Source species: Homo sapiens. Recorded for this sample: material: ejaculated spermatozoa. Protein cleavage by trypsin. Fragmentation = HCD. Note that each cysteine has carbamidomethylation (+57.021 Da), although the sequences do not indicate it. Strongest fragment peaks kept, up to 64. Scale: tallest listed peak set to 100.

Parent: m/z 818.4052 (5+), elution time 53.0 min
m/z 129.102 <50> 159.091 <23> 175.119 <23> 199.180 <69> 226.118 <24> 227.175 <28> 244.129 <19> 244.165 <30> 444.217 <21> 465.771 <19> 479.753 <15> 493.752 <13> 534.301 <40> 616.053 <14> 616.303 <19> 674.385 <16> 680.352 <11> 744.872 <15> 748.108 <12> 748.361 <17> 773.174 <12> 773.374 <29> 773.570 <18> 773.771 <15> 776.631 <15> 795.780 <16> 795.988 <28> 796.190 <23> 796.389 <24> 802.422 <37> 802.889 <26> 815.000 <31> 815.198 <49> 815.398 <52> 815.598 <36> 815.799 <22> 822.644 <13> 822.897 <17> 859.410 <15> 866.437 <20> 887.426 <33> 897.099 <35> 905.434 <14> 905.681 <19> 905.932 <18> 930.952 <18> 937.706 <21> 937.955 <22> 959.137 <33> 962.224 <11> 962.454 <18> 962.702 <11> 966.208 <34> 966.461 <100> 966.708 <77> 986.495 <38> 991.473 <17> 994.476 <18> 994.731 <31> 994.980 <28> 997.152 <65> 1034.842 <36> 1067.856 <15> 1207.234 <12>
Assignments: y1 = 175.119 | y5 = 674.385 | y7++ = 465.771 | y8++ = 534.301 | y10++ = 680.352 | y11++ = 744.872 | y13++ = 866.437 | y14++ = 930.952 | y15++ = 966.461 | y20+++ = 859.410 | y21+++ = 897.099 | y22+++ = 959.137 | y23+++ = 997.152 | y24+++ = 1034.842 | y25+++ = 1067.856 | y30^5 = 773.174 | b2 = 227.175 | b7 = 887.426 | b7++ = 444.217 | b8 = 986.495 | b8++ = 493.752 | a2 = 199.180 | parent-NH3^5 = 815.000 | internal DK = 244.129 | imm W = 159.091 | y30^5 iso1 = 773.374 | y30^5 iso2 = 773.570 | y30^5 iso3 = 773.771 | parent-NH3^5 iso1 = 815.198 | parent-NH3^5 iso2 = 815.398 | parent-NH3^5 iso3 = 815.598
What it could be: {"ILDKCQEVINWLDRNQMAEKDEYEHKQKELER": "99%"}
Modified residues: only the fixed ones
Molecular formula: C175H279N51O58S2
Calculated mass: 4086.9891 Da
Precursor error: +0.1 ppm
Bond coverage: 16 of 31
From protein: Heat shock-related 70 kDa protein 2 (HSPA2, P54652)
Residues: 573-604
Neutral mass: 4086.990 Da
Residues the ladder does not order: D3-E7, D13-M17, K20-D21, Y23-E24, K26-Q27, K28-E31